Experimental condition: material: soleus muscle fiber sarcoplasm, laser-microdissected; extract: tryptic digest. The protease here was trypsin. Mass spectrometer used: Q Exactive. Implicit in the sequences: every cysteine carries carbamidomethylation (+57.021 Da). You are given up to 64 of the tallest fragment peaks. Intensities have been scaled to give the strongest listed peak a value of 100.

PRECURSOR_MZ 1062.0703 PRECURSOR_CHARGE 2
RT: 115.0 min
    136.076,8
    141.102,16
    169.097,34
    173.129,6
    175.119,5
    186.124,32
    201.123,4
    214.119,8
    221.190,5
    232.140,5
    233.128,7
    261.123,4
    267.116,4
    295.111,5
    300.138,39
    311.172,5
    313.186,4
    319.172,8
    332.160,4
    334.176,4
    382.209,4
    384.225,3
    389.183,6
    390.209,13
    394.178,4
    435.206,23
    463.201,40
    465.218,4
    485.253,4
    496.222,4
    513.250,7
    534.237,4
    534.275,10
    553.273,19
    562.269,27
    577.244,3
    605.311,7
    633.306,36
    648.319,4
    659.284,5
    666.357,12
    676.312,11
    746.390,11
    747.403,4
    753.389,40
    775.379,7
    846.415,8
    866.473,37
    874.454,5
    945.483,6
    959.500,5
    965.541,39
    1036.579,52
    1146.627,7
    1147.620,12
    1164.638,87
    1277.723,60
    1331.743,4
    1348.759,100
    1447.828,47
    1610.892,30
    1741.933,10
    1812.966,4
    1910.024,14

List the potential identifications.
NVPAMYVAIQAVLSLYASGR
Conf.: very high, 99%
Runners-up: none in contention

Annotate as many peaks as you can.
136.076 is imm. Y; 141.102 is internal PA-CO; 169.097 is internal PA; 173.129 is internal LS-CO; 175.119 is y1; 186.124 is a2; 201.123 is internal LS; 214.119 is b2; 232.140 is y2; 267.116 is internal MY-CO; 295.111 is internal MY; 300.138 is internal PAM; 311.172 is b3; 313.186 is internal AIQ; 319.172 is y3; 334.176 is internal YVA; 382.209 is b4; 384.225 is internal AIQA; 390.209 is y4; 394.178 is internal MYV; 463.201 is internal PAMY; 465.218 is internal AMYV; 485.253 is a5; 496.222 is b5-NH3; 513.250 is b5; 553.273 is y5; 562.269 is internal PAMYV; 633.306 is internal PAMYVA; 648.319 is a6; 659.284 is b6-NH3; 666.357 is y6; 676.312 is b6; 753.389 is y7; 775.379 is b7; 846.415 is b8; 866.473 is y8; 959.500 is b9; 965.541 is y9; 1036.579 is y10; 1146.627 is y11-H2O; 1147.620 is y11-NH3; 1164.638 is y11; 1277.723 is y12; 1331.743 is y13-NH3; 1348.759 is y13; 1447.828 is y14; 1610.892 is y15; 1741.933 is y16; 1812.966 is y17; 1910.024 is y18

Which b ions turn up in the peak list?
b2, b3, b4, b5, b6, b7, b8 and b9.

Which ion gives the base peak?
The identity of the m/z 1348.759 peak is y13: the last 13 residues (AIQAVLSLYASGR), charge 1+.